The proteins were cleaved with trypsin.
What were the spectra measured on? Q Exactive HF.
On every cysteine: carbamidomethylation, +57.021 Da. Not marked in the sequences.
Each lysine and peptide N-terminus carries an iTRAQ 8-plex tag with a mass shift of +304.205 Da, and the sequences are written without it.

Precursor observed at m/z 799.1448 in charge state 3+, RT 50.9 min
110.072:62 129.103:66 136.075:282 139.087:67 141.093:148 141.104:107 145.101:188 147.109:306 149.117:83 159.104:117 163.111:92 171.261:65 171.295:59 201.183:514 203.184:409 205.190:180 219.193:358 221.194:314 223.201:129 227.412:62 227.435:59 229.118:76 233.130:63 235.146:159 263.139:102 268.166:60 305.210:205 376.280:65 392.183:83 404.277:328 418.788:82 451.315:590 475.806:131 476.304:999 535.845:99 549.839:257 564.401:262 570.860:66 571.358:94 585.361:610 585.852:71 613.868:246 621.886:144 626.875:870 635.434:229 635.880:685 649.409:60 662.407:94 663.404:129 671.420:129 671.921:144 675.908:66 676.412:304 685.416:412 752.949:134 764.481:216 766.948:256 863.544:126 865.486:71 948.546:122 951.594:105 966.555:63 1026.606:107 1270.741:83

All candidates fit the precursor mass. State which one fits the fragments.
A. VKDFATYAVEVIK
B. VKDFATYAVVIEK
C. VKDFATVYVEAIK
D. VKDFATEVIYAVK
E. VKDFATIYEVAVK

C, namely VKDFATVYVEAIK.

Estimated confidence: 0.99
Ion assignments: 476.30 = b3++; 626.88 = b6-H2O++; 635.88 = b6++; 585.36 = b5++; 451.32 = y1; 685.42 = b7++; 404.28 = b1; 676.41 = b7-H2O++; 136.08 = imm(Y); 564.40 = y2; 549.84 = b4++; 766.95 = b8++; 613.87 = y8++; 635.43 = y3; 764.48 = y4; 305.21 = tag ion; 863.54 = y5; 1026.61 = y6; 951.59 = b3; 263.14 = internal VY; 1270.74 = b6; 418.79 = b2++; 229.12 = internal VE; 376.28 = a1